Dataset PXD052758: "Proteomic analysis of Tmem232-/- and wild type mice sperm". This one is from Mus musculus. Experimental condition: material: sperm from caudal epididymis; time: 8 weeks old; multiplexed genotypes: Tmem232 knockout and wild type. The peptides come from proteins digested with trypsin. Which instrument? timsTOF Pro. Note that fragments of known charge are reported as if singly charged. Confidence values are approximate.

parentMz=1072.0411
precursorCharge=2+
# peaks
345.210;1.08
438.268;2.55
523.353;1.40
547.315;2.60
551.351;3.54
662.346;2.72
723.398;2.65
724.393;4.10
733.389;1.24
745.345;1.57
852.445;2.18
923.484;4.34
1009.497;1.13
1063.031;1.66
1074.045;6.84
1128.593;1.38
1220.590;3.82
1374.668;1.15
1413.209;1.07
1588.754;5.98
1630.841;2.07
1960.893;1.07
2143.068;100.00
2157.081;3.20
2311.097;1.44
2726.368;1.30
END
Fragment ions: y(5) (547.315), y(6) (662.346), y(7) (733.389), y(9) (1009.497), y(11) (1220.590), b(5) (438.268), b(6) (551.351), b(8) (723.398), b(9) (852.445), b(10) (923.484), parent-18^2 (1063.031), parent (2143.068)
Match: PGGLLLGDEAPNFEAN(+0.98)TTIGR
Conf.: highly likely
Modified residues: deamidation on N16; Theoretical neutral mass: 2142.0593 Da; Mass error: +3.9 ppm; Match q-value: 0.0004; Source protein: Peroxiredoxin-6 (Prdx6, O08709); Protein positions: 2-22; Precursor neutral mass: 2142.068 Da